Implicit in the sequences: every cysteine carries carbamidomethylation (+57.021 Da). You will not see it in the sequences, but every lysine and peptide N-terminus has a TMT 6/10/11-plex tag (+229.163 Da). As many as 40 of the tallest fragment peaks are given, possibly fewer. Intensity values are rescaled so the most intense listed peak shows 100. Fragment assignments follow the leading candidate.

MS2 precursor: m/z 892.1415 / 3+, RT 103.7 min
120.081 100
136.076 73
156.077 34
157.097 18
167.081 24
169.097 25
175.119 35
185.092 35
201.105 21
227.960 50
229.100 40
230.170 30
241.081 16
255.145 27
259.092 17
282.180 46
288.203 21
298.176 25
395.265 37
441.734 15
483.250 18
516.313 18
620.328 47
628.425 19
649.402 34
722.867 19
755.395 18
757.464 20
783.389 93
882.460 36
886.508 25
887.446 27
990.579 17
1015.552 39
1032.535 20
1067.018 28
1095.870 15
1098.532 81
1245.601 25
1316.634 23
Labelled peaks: 156.077 = y1, 255.145 = y2, 649.402 = y6, 990.579 = y9, 620.328 = b4, 783.389 = b5, 882.460 = b6, 1098.532 = b8, 1245.601 = b9, 1316.634 = b10, 755.395 = a5, 157.097 = int. PS-CO, 167.081 = int. PS-H2O, 169.097 = int. AP, 185.092 = int. PS, 201.105 = int. PM-CO, 229.100 = int. PM, 282.180 = int. IAP, 298.176 = int. PSI, 395.265 = int. IPAL, 120.081 = immonium F, 136.076 = immonium Y, 230.170 = whole tag
Best hit: TMTGYVTDFAPSIAPMIPALIVH (confidence 0.90)
Molecular formula: C121[13C]4H197N26[15N]O33S2
Precursor error: -3.2 ppm
Bond coverage: 10 of 22
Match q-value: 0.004
Precursor neutral mass: 2673.403 Da
Stretches of unproven order: T1-G4, T7-D8, P11-A14, P15-I17, P18-I21

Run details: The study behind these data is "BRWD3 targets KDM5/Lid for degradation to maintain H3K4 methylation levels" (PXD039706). The sample material stems from Drosophila melanogaster. Recorded for this sample: material: embryos; time: 18-24 h after egg laying; extract: anti-HA immunoprecipitation; mixed conditions: BRWD3-HA IP and Oregon-R control IP, 3 replicates each. Proteolysis was carried out with trypsin. Spectra were acquired by HCD fragmentation; the instrument was Orbitrap Fusion.